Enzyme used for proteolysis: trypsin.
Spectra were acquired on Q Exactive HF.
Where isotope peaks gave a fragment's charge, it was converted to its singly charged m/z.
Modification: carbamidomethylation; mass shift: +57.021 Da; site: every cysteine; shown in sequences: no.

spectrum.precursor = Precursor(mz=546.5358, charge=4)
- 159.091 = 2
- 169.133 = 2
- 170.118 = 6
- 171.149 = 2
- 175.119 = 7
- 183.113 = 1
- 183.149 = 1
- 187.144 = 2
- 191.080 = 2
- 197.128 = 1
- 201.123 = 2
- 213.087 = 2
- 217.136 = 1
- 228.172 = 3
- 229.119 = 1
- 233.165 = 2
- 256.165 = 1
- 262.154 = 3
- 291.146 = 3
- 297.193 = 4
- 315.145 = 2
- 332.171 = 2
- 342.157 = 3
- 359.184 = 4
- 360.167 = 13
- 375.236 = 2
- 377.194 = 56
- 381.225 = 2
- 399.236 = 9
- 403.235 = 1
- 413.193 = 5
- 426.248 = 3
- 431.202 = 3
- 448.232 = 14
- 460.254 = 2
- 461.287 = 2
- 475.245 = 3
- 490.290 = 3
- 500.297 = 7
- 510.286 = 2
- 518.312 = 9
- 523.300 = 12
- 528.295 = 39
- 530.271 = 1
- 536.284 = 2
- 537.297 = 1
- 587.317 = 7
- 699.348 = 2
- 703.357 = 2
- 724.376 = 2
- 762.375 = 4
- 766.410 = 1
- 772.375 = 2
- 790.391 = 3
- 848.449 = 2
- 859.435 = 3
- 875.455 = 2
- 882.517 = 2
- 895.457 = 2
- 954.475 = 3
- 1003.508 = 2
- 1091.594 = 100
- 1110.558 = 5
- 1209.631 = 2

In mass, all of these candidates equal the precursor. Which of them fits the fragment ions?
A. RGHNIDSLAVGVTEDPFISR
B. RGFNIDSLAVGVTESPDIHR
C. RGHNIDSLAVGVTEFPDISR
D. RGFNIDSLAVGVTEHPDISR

It is D, RGFNIDSLAVGVTEHPDISR.

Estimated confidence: firm, 99%
Labelled peaks: 175.119 = y1 | 229.119 = b4-H2O²⁺ | 256.165 = internal-VGV | 262.154 = y2 | 375.236 = y3 | 475.245 = b4 | 528.295 = b10-H2O²⁺ | 537.297 = b10²⁺ | 587.317 = y5 | 703.357 = b6 | 724.376 = y6 | 772.375 = b7-H2O | 790.391 = b7 | 954.475 = y8 | 1110.558 = y10 | 1209.631 = y11